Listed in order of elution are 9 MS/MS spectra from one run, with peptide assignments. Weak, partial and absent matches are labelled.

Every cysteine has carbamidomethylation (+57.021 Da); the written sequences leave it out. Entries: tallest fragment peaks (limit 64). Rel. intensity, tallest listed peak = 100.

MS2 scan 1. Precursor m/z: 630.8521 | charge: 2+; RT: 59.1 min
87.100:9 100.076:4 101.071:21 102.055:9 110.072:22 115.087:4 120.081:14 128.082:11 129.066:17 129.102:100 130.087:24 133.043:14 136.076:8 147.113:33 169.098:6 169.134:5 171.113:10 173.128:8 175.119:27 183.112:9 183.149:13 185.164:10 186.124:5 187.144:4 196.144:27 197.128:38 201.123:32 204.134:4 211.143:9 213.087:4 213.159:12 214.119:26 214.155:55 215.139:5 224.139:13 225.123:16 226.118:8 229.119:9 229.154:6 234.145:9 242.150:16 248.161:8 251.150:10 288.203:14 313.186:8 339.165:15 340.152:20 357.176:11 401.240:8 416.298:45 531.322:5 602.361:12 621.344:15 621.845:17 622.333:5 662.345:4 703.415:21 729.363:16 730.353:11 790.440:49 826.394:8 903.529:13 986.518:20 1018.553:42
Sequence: QIDLSTADLRK as its M+1 isotope, 99%
Modified residues: none; Elemental formula: C53H94N16O19; Matched intensity: 58%; Cleavages seen: 8 of 10; Measured neutral mass: 1259.690 Da (M+1 peak)
Matched peaks:
101.071  a1
129.102  y1-18
130.087  y1-17
147.113  y1
173.128  internal-LS-28
183.112  internal-LS-18
201.123  internal-LS
214.155  a2
224.139  b2-18
225.123  b2-17
229.119  internal-ID
242.150  b2
339.165  b3-18
340.152  b3-17
357.176  b3
416.298  y3
531.322  y4
602.361  y5
621.344  parent-18^2
621.845  parent-17^2
703.415  y6
790.440  y7
826.394  b8-18
903.529  y8
1018.553  y9

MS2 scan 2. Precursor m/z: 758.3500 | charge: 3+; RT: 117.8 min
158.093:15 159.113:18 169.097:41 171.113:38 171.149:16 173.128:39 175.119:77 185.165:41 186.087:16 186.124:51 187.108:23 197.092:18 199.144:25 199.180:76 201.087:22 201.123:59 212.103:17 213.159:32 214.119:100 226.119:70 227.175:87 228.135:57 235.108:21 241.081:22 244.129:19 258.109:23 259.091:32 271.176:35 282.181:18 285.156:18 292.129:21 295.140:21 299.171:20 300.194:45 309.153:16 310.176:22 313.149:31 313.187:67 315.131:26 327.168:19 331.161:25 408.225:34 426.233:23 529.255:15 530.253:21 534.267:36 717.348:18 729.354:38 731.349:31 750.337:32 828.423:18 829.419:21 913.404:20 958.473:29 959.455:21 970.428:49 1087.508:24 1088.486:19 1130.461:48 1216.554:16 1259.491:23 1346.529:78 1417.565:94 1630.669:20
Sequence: GSVSLVVN(+0.98)VASECGYTDSHYK, 65%; else GSVSLVVNVASECGYTDSHYK as its M+1 isotope, 25%
Either deamidation, or the instrument picked a heavier isotope.
Protein match: Glutathione peroxidase (GPX7, A0A674GPA2); Residues: 68-88; Protein's organism: Taeniopygia guttata; Measured neutral mass: 2272.028 Da
Matched peaks, assuming the first:
226.119  b3-18
244.129  b3
282.181  internal-VSL-18
300.194  internal-VSL
310.176  y2
313.149  b4-18
331.161  b4
426.233  b5-18
534.267  y4
750.337  y6
913.404  y7
970.428  y8
1130.461  y9
1259.491  y10
1346.529  y11
1417.565  y12

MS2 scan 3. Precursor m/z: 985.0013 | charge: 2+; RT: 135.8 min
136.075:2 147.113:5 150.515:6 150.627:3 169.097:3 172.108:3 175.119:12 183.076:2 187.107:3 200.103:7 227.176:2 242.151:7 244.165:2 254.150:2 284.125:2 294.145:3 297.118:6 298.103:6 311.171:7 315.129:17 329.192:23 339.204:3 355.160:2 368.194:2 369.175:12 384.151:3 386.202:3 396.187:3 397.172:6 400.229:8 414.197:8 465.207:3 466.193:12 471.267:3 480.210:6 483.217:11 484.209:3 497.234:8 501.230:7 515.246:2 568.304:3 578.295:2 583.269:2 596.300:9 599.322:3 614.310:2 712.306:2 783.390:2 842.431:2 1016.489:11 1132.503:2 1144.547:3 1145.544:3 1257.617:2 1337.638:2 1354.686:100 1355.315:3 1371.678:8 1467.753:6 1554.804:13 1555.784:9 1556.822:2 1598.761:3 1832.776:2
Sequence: QADVSIPLQSSGWGAAAPGR as its M+1 isotope, 99%
Modified residues: none; Elemental formula: C85H134N26O28; Matched intensity: 72%; Cleavages seen: 14 of 19; Protein match: Uncharacterized protein (LOC115495435, A0A674H126); Residues: 5-24; Protein's organism: Taeniopygia guttata; Measured neutral mass: 1967.988 Da (M+1 peak)
Matched peaks:
169.097  internal-AP
172.108  a2
175.119  y1
183.076  b2-17
187.107  internal-VS
200.103  b2
242.151  internal-LQ
297.118  b3-18
298.103  b3-17
311.171  internal-AAAP
315.129  b3
329.192  y3
339.204  internal-PLQ
386.202  a4
396.187  b4-18
397.172  b4-17
400.229  y4
414.197  b4
471.267  y5
483.217  b5-18
484.209  b5-17
501.230  b5
596.300  b6-18
599.322  y7
614.310  b6
842.431  y9
1016.489  y11
1144.547  y12
1145.544  y12+i
1257.617  y13
1354.686  y14
1467.753  y15
1554.804  y16

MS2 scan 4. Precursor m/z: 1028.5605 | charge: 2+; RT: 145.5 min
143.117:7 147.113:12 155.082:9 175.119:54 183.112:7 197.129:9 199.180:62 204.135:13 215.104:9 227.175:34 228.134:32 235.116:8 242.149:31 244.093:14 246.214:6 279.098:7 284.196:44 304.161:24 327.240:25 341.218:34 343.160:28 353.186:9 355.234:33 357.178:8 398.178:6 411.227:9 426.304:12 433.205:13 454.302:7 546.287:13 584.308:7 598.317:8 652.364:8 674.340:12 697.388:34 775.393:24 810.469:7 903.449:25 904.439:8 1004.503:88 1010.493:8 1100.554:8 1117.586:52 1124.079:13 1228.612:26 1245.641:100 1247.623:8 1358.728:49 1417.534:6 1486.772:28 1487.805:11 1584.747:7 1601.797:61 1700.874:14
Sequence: IIGAVDQIQLTQTQLEER as its M+1 isotope, 99%
Modified residues: none; Elemental formula: C88H151N25O31; Matched intensity: 84%; Cleavages seen: 16 of 17; Protein match: Caveolae associated protein 1 (CAVIN1, A0A674GSX6); Residues: 44-61; Protein's organism: Taeniopygia guttata; Measured neutral mass: 2055.106 Da (M+1 peak)
Matched peaks:
175.119  y1
199.180  a2
215.104  internal-VD
227.175  b2
228.134  internal-GAV
242.149  internal-QI
244.093  internal-DQ
284.196  b3
304.161  y2
327.240  a4
341.218  internal-IGAV
343.160  internal-VDQ
355.234  b4
357.178  internal-DQI
426.304  a5
433.205  y3
454.302  b5
546.287  y4
674.340  y5
697.388  b7
775.393  y6
810.469  b8
903.449  y7
1004.503  y8
1100.554  y9-17
1117.586  y9
1228.612  y10-17
1245.641  y10
1358.728  y11
1486.772  y12
1601.797  y13
1700.874  y14

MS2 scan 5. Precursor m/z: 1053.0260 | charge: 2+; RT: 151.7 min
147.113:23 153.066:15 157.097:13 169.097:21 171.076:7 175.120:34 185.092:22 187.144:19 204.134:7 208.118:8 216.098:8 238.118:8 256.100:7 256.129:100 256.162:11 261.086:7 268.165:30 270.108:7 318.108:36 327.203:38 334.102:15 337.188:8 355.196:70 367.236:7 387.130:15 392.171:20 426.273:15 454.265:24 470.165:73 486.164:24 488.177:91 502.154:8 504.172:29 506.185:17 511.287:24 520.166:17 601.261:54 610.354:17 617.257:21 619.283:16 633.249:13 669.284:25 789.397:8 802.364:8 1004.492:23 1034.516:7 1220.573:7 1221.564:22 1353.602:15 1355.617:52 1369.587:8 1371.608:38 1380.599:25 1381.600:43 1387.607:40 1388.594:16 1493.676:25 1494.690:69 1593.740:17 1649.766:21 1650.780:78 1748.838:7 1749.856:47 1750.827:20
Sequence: SPAVVGVLCTDSQGLNLGCR as its M+2 isotope, 99%
Modified residues: only the fixed ones; Elemental formula: C86H147N27O30S2; Matched intensity: 48%; Cleavages seen: 12 of 19; Protein match: Ragulator complex protein LAMTOR5 (LAMTOR5, A0A674GNH4); Residues: 52-71; Protein's organism: Taeniopygia guttata; Measured neutral mass: 2104.037 Da (M+2 peak)
Matched peaks:
157.097  a2
175.120  y1
185.092  b2
238.118  b3-18
256.129  b3
268.165  internal-PAV
327.203  a4
337.188  b4-18
355.196  b4
367.236  internal-PAVV
392.171  y3
426.273  a5
454.265  b5
511.287  b6
610.354  b7
789.397  y7
1004.492  y9
1220.573  y11
1380.599  y12
1381.600  y12+i
1493.676  y13
1494.690  y13+i
1649.766  y15
1650.780  y15+i
1748.838  y16
1749.856  y16+i

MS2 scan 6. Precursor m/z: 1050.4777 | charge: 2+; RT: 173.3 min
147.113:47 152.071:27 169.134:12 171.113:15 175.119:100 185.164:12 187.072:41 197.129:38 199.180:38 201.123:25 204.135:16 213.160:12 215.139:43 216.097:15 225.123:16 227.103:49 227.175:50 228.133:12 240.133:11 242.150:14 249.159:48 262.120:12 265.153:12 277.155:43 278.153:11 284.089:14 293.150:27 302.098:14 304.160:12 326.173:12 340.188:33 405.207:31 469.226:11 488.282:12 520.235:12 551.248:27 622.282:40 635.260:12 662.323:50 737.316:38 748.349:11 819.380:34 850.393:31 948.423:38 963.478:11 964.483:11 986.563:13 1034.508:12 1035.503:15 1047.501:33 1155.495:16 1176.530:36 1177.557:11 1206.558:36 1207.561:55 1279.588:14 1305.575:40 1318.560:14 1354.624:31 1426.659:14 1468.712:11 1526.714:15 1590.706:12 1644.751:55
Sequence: ELGEDSNFGDALLDAGESMK as its M+2 isotope, 90%
Modified residues: none; Elemental formula: C87H136N22O36S; Matched intensity: 24%; Cleavages seen: 9 of 19; Measured neutral mass: 2098.941 Da (M+2 peak)
Matched peaks:
147.113  y1
215.139  a2
225.123  b2-18
278.153  y2
551.248  y5
622.282  y6
737.316  y7
850.393  y8
963.478  y9
964.483  y9+i
1034.508  y10
1035.503  y10+i
1206.558  y12
1207.561  y12+i

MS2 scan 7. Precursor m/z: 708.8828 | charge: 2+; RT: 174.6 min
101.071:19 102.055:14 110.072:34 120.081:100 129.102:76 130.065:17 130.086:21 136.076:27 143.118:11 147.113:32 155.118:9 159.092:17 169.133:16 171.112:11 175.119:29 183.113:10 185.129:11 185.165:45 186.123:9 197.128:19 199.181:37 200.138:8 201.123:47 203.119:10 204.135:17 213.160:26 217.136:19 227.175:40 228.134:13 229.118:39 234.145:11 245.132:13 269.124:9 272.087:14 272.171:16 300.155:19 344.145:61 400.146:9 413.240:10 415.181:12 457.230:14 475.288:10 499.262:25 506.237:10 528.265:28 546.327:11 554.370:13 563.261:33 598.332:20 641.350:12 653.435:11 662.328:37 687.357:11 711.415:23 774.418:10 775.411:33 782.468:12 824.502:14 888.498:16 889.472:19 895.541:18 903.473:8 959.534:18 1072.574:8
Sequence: DLDIAILVGSM(+15.99)PR as its M+1 isotope, 99%
Modified residues: oxidation on M11; Elemental formula: C61H106N16O20S; Matched intensity: 38%; Cleavages seen: 10 of 12; Measured neutral mass: 1415.751 Da (M+1 peak)
Matched peaks:
175.119  y1
201.123  a2
229.118  b2
272.171  y2
300.155  internal-DIA
344.145  b3
413.240  internal-LDIA
457.230  b4
499.262  y5-64
506.237  y4
528.265  b5
563.261  y5
598.332  y6-64
641.350  b6
662.328  y6
711.415  y7-64
775.411  y7
824.502  y8-64
888.498  y8
895.541  y9-64
959.534  y9

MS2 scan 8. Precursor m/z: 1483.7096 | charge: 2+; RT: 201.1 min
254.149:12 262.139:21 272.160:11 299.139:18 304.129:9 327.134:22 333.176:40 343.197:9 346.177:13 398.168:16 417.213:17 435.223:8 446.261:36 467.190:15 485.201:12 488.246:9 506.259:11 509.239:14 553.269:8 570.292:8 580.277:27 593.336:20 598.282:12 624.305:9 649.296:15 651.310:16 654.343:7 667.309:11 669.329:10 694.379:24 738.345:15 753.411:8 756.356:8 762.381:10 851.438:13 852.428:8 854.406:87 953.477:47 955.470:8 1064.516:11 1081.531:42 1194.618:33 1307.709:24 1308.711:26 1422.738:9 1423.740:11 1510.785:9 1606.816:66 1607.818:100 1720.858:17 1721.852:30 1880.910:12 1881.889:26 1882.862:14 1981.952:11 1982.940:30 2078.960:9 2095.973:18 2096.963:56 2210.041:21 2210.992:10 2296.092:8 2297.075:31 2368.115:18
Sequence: YYASLASLNTCN(+0.98)PSDLLQVCTFLADK as its M+1 isotope, 45%; else YYASLASLN(+0.98)TCNPSDLLQVCTFLADK as its M+1 isotope, 45%
Protein match: Ovotransferrin (TF, H0Z885); Residues: 680-705; Protein's organism: Taeniopygia guttata; Measured neutral mass: 2965.405 Da (M+1 peak)
Matched peaks, assuming the first:
254.149  internal-ASL-18
262.139  y2
272.160  internal-ASL
299.139  a2
327.134  b2
333.176  y3
343.197  internal-ASLA
398.168  b3
435.223  internal-YASL
446.261  y4
467.190  b4-18
485.201  b4
570.292  a5
580.277  b5-18
593.336  y5
598.282  b5
651.310  b6-18
654.343  internal-PSDLLQ
669.329  b6
694.379  y6
738.345  b7-18
756.356  b7
851.438  b8-18
852.428  y15-18^2
854.406  y7
953.477  y8
1064.516  y9-17
1081.531  y9
1194.618  y10
1307.709  y11
1308.711  y11+i
1422.738  y12
1423.740  y12+i
1606.816  y14
1607.818  y14+i
1721.852  y15
1881.889  y16
1982.940  y17
2078.960  y18-18
2096.963  y18
2210.041  y19
2297.075  y20
2368.115  y21

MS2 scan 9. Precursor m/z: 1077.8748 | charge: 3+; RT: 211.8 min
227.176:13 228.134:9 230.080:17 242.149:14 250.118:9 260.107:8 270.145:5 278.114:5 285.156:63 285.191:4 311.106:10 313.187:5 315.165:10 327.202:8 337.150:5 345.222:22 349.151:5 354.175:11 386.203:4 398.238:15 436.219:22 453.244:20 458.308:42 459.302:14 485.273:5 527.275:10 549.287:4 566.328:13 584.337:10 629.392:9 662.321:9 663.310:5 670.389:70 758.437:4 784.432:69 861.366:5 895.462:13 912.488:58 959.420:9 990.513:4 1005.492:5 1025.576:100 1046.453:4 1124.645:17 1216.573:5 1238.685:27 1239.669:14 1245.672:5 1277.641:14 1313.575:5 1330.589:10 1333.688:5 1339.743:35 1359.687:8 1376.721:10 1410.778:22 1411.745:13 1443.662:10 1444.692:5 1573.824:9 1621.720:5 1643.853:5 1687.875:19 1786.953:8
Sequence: GQVLSVCVEEDNIVNYATNVLQNPDLGLR as its M+2 isotope, 95%
Modified residues: only the fixed ones; Elemental formula: C138H225N39O48S; Matched intensity: 74%; Cleavages seen: 19 of 28; Protein match: Clathrin heavy chain (CLTCL1, A0A674GN64); Residues: 322-350; Protein's organism: Taeniopygia guttata; Measured neutral mass: 3230.603 Da (M+2 peak)
Matched peaks:
228.134  internal-QV
242.149  internal-LQ
250.118  internal-NY-28
260.107  internal-VC
278.114  internal-NY
285.156  b3
315.165  internal-TNV
327.202  internal-NIV
345.222  y3
349.151  internal-NYA
386.203  internal-ATNV
398.238  b4
453.244  internal-LQNP
458.308  y4
485.273  b5
566.328  b6-18
584.337  b6
670.389  y6
784.432  y7
895.462  y8-17
912.488  y8
1025.576  y9
1124.645  y10
1216.573  b11
1238.685  y11
1313.575  b12-17
1330.589  b12
1339.743  y12
1410.778  y13
1443.662  b13
1573.824  y14
1687.875  y15
1786.953  y16

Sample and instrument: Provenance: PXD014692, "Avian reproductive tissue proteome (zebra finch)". The biological material was derived from Taeniopygia guttata. The study characterises the germline-restricted chromosome (GRC) of the zebra finch and tests whether GRC-linked gene paralogs are translated. Testes from seven males and ovaries from two females were analysed by gel-fractionated shotgun proteomics, searching for peptides specific to GRC-linked versus autosomal paralogs. Experimental condition: run type: fraction series; extract: RIPA buffer protein extract, SDS-PAGE in-gel tryptic digest. The sample was digested using trypsin. For these measurements the instrument was Q Exactive and fragmentation was done by HCD.